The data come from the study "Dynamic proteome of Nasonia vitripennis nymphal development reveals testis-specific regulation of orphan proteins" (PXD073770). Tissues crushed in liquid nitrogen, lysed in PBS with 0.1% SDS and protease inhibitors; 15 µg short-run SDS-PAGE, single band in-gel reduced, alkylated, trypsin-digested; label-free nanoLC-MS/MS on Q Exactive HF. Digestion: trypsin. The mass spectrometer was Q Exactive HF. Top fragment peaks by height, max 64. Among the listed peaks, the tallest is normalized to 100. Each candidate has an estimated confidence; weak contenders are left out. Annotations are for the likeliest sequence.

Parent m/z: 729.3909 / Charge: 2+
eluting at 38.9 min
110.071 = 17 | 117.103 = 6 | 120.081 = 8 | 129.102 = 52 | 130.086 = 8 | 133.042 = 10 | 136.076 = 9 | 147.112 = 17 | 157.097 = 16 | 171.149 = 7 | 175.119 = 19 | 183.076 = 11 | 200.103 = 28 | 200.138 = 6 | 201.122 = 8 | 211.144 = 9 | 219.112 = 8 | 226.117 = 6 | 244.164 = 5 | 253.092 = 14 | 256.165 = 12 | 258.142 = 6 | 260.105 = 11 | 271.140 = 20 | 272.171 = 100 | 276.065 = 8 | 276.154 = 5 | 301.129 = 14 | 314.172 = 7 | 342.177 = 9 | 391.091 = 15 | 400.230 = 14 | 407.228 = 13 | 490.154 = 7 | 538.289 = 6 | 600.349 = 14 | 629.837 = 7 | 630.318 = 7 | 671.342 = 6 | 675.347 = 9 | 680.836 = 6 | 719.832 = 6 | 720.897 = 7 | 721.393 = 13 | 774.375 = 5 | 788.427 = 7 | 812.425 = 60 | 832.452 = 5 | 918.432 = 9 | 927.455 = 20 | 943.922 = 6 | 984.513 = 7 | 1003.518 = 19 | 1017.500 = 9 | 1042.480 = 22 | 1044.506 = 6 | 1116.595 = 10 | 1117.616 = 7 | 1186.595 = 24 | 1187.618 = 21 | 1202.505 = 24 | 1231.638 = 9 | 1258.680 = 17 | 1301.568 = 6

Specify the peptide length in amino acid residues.
Peptide length = 13 residues.

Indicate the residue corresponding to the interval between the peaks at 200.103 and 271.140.
Gap of 71.037 observed, consistent with residue mass 71.037 for alanine (A).

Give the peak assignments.
147.11 (y1 +K), 276.15 (y2 +E), 538.29 (y4 +YV), 675.35 (y5 +H), 788.43 (y6 +L), 1003.52 (y8 +SQ), 1116.60 (y9 +L), 1258.68 (y11 +AA), 629.84 (y11^2), 200.10 (b2 +AQ), 271.14 (b3 +A), 342.18 (b4 +A), 129.10 (y1-H2O), 130.09 (y1-NH3), 258.14 (y2-H2O), 183.08 (b2-NH3), 110.07 (imm(H)), 136.08 (imm(Y))

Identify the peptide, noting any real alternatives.
AQAALSQLHYVEK
Confidence: secure
Next best: none close
Probable co-eluting peptide: GVVC[Carbamidomethyl]DDPDSIQPR [z=2] - 157.10 (b2), 175.12 (y1), 256.17 (b3), 272.17 (y2), 400.23 (y3), 600.35 (y5), 812.43 (y7), 927.46 (y8), 1042.48 (y9), 1202.51 (y10)